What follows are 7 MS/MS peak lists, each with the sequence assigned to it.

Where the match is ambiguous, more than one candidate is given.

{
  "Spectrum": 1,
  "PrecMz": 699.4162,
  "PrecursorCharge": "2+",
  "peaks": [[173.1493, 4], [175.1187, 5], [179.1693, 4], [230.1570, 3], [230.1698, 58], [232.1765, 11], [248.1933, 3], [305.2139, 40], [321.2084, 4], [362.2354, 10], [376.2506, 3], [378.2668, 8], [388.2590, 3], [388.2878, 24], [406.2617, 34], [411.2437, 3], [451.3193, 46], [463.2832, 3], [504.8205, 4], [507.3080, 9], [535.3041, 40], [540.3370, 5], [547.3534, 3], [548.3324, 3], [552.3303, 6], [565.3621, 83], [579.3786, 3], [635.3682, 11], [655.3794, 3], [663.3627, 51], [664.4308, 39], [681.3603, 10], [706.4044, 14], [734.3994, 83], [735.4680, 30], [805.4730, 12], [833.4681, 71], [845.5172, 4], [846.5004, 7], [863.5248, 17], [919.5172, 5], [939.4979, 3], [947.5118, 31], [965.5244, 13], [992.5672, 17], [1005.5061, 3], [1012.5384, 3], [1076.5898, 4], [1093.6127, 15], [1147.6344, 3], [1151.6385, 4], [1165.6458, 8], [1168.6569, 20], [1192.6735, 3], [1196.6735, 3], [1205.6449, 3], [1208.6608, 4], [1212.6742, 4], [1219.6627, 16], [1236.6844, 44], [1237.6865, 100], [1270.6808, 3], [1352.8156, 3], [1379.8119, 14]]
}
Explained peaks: y1 451.32 | y2 565.36 | y3 664.43 | y4 735.47 | y5 863.52 | y6 992.57 | b1 406.26 | b2 535.30 | b3 663.36 | b4 734.40 | b5 833.47 | b6 947.51 | y2-H2O 547.35 | y2-NH3 548.33 | y5-NH3 846.50 | a1 378.27 | a2 507.31 | a3 635.37 | a4 706.40 | a5 805.47 | a6 919.52 | cleaved tag 305.21
Suggested sequence: [+304.2071]-TEQAVNK[+304.2071], probability 99%
Mods: a TMTpro tag on the N-terminus and a TMTpro tag on K7; Formula: C48[13C]14H106N12[15N]4O19; Mass error: +0.5 ppm; From protein: Calcium-independent phospholipase A2-gamma (Pnpla8, Q8K1N1); Protein positions: 324-330; Order taken from the database: none

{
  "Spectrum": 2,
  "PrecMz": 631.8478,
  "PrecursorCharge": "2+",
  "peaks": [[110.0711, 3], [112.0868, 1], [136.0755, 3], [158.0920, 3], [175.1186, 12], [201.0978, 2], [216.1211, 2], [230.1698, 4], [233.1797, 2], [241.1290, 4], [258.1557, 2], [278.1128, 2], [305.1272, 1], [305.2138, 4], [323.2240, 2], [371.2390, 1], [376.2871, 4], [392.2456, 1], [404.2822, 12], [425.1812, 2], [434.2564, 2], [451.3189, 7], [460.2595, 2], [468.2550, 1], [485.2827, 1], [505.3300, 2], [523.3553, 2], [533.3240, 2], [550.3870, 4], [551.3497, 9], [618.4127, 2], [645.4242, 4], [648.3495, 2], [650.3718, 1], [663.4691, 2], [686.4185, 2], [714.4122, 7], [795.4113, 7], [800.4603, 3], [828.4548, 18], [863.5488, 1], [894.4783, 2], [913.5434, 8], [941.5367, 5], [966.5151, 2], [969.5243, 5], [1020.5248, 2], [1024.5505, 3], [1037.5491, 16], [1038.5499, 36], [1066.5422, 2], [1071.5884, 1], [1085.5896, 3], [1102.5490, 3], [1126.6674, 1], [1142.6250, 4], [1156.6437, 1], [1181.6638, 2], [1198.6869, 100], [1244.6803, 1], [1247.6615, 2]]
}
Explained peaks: y1 175.12 | b1 404.28 | b2 551.35 | b3 714.41 | b4 828.45 | b5 941.54 | y1-NH3 158.09 | y2-CH4SO 258.16 | y2-NH3 305.13 | y3-CH4SO 371.24 | y4-CH4SO 485.28 | y6-CH4SO 795.41 | a1 376.29 | a2 523.36 | a3 686.42 | a4 800.46 | a5 913.54 | int FYN 425.18 | Imm-R-NH3 112.09 | Imm-Y 136.08 | cleaved tag 305.21
Suggested sequence: [+304.2071]-VFYNIM[+15.9949]R, probability 99%
Mods: a TMTpro tag on the N-terminus and oxidation on M6; Formula: C52[13C]7H92N12[15N]2O14S; Mass error: -0.3 ppm; From protein: Epoxide hydrolase 1 (Ephx1, Q9D379); Protein positions: 289-295; Order taken from the database: none

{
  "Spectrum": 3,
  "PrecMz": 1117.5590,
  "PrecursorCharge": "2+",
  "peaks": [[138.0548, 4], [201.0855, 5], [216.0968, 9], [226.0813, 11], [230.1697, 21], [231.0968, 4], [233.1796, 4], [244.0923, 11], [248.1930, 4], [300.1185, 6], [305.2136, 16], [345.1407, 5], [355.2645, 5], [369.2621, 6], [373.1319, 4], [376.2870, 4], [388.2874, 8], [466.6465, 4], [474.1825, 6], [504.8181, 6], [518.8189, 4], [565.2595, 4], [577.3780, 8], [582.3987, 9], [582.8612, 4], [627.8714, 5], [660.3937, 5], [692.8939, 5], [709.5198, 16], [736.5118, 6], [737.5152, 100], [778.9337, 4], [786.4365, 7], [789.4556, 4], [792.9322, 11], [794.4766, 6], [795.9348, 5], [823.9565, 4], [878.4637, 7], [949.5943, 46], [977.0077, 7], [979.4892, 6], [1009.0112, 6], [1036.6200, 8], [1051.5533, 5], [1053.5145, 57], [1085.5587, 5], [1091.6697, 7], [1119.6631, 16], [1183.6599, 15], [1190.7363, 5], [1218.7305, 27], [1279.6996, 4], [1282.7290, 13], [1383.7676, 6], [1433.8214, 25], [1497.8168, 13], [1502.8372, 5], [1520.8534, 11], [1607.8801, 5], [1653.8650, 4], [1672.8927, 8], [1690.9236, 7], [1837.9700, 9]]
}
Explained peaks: b1 737.52 | b3 949.59 | b4 1036.62 | b5 1183.66 | b6 1282.73 | b7 1383.77 | b8 1497.82 | b9(2+) 792.93 | y2-H2O 201.09 | b5-CH4SO 1119.66 | b6-CH4SO 1218.73 | b8-CH4SO 1433.82 | b9-CH4SO 1520.85 | b10-CH4SO 1607.88 | b10-H2O 1653.87 | b12-CH4SO 1837.97 | a1 709.52 | prec-CH4SO(2+) 1085.56 | int PDS 300.12 | int TEN 345.14 | int ENE 373.13 | int TENE 474.18 | cleaved tag 305.21
Suggested sequence: [+304.2071]-K[+304.2071]PDSM[+15.9949]VTNSSTENEA, probability 99%
Mods: a TMTpro tag on the N-terminus, a TMTpro tag on K1 and oxidation on M5; Formula: C79[13C]14H154N20[15N]4O36S; Mass error: +0.2 ppm; From protein: Cytoplasmic dynein 1 light intermediate chain 2 (Dync1li2, Q6PDL0); Protein positions: 478-492; Order taken from the database: P2-D3, S10-A15

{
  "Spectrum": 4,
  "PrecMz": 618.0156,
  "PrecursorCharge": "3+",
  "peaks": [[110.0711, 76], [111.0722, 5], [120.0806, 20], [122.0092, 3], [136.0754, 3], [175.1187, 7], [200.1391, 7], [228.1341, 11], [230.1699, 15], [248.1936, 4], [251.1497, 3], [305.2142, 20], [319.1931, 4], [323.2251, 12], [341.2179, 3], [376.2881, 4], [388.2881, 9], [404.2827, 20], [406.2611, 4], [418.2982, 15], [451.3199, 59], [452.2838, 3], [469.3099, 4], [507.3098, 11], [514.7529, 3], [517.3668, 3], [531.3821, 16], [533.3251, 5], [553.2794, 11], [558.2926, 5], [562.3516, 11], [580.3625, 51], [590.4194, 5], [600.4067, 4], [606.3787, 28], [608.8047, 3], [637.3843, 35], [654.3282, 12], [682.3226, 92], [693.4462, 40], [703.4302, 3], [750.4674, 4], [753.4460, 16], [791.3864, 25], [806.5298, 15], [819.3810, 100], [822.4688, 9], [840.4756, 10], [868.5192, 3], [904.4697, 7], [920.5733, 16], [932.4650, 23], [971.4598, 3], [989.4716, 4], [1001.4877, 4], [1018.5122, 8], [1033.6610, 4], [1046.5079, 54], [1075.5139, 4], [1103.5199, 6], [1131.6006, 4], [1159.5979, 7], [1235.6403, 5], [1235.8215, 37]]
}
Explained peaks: y1 451.32 | y2 580.36 | y3 693.45 | y4 806.53 | y5 920.57 | y6 1033.66 | b1 404.28 | b2 553.28 | b3 682.32 | b4 819.38 | b5 932.47 | b6 1046.51 | b7 1159.60 | y2-H2O 562.35 | b6-H2O(2+) 514.75 | a1 376.29 | a3 654.33 | a4 791.39 | a5 904.47 | a6 1018.51 | a7 1131.60 | int LN-CO 200.14 | int LN 228.13 | int HL 251.15 | int LNL 341.22 | Imm-H 110.07 | cleaved tag 305.21
Suggested sequence: [+304.2071]-VC[+45.9877]EHLNLLEK[+304.2071], probability 90%

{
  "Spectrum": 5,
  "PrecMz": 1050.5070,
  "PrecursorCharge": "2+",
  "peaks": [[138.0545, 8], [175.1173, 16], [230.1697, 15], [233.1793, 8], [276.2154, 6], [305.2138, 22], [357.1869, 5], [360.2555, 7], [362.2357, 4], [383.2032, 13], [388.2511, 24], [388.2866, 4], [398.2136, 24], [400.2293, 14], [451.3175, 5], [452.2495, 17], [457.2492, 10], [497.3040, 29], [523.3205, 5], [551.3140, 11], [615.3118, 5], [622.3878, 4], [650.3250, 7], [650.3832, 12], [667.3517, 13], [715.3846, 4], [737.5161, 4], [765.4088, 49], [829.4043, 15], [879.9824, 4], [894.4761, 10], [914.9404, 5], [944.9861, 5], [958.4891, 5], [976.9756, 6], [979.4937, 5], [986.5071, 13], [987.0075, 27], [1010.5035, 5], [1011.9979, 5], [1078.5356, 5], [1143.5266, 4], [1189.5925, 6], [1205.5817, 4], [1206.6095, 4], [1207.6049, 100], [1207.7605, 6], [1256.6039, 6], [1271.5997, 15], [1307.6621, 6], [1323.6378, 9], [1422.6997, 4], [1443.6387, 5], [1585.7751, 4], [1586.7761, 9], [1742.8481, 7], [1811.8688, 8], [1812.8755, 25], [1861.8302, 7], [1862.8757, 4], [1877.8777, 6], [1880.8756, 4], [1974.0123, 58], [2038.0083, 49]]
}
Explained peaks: y1 175.12 | y3 400.23 | y11 1271.60 | b1 452.25 | b2 615.31 | b4 829.40 | y3-NH3 383.20 | y6-CH4SO 667.35 | y8-CH4SO 894.48 | y11-CH4SO 1207.60 | b2-CH4SO 551.31 | b3-CH4SO 650.38 | b4-CH4SO 765.41 | b7-CH4SO 1078.54 | cleaved tag 305.21
Suggested sequence: [+304.2071]-M[+15.9949]YVDPSEINPSM[+15.9949]PQR, probability 90%
Mods: a TMTpro tag on the N-terminus, oxidation on M1 and oxidation on M12; Formula: C83[13C]7H143N21[15N]2O30S2; Mass error: +0.3 ppm; From protein: 1-phosphatidylinositol 4,5-bisphosphate phosphodiesterase gamma-2 (Plcg2, Q8CIH5); Protein positions: 758-772; Order taken from the database: V3-D4, P5-M12, P13-Q14

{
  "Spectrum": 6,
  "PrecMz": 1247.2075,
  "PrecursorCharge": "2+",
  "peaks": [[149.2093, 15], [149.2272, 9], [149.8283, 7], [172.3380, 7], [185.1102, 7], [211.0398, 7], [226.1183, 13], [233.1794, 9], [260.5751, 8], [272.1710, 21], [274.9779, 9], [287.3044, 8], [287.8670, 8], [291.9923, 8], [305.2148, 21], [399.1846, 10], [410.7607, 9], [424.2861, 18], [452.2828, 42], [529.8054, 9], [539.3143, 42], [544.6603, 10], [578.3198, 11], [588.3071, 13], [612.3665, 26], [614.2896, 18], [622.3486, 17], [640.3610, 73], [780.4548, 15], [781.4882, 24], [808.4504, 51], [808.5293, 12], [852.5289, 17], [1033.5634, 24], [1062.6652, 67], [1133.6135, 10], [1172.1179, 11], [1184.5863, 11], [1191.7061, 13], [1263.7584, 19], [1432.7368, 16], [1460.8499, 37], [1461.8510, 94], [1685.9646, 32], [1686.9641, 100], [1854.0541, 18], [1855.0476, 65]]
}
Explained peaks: y2 272.17 | y7 781.49 | y8 852.53 | y10 1062.67 | y11 1191.71 | y14 1460.85 | y16 1685.96 | y18 1854.05 | b1 452.28 | b2 539.31 | b3 640.36 | b5 808.45 | b7 1033.56 | b3-H2O 622.35 | a1 424.29 | a3 612.37 | a5 780.45 | int PQ 226.12 | int PTAE 399.18 | cleaved tag 305.21
Suggested sequence: [+304.2071]-FSTPAPQPTAEPLAPTVLVPR, probability 99%
Mods: a TMTpro tag on the N-terminus; Formula: C109[13C]7H186N26[15N]2O32; Mass error: +1.6 ppm; From protein: Synaptopodin 2-like protein (Synpo2l, Q8BWB1); Protein positions: 889-909; Order taken from the database: P4-A5, P6-Q7, P8-A10, P12-L13, P15-V19, P20-R21

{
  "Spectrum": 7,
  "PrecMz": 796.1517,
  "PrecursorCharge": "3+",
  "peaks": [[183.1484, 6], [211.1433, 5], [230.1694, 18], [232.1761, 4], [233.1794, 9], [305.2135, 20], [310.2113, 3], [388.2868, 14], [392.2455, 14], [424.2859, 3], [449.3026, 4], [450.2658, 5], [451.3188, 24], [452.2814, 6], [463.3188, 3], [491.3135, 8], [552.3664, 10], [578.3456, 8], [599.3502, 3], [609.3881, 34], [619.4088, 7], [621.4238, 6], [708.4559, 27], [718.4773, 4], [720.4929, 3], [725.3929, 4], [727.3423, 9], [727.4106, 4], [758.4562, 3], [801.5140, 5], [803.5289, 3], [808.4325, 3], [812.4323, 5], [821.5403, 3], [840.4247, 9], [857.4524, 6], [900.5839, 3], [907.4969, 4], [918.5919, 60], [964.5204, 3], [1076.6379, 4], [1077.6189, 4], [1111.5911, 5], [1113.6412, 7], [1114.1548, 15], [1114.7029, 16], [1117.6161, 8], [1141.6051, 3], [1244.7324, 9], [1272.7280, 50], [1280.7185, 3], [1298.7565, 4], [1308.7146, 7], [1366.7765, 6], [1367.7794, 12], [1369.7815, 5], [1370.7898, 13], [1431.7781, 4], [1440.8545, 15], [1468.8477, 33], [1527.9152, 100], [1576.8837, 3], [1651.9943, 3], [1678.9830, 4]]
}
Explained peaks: y1 451.32 | y2 552.37 | y3 609.39 | y4 708.46 | y5 821.54 | y6 918.59 | y8 1114.70 | b1 392.25 | b2 491.31 | b3 578.35 | b4 727.34 | b5 840.42 | b6 1272.73 | b7 1369.78 | b8 1468.85 | b10 1678.98 | y5-H2O 803.53 | y6-H2O 900.58 | a2 463.32 | a5 812.43 | a6 1244.73 | a8 1440.85 | int PI-CO 183.15 | int PI 211.14 | int VPI 310.21 | cleaved tag 305.21
Suggested sequence: [+304.2071]-SVSC[+45.9877]LK[+304.2071]PVPIVGTK[+304.2071], probability 90%
From protein: Saccharopine dehydrogenase-like oxidoreductase (Sccpdh, Q8R127); Protein positions: 215-228

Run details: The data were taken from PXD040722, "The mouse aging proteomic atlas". Material from Mus musculus was analysed. Digested with trypsin. Tandem mass spectra were obtained on Orbitrap Fusion Lumos.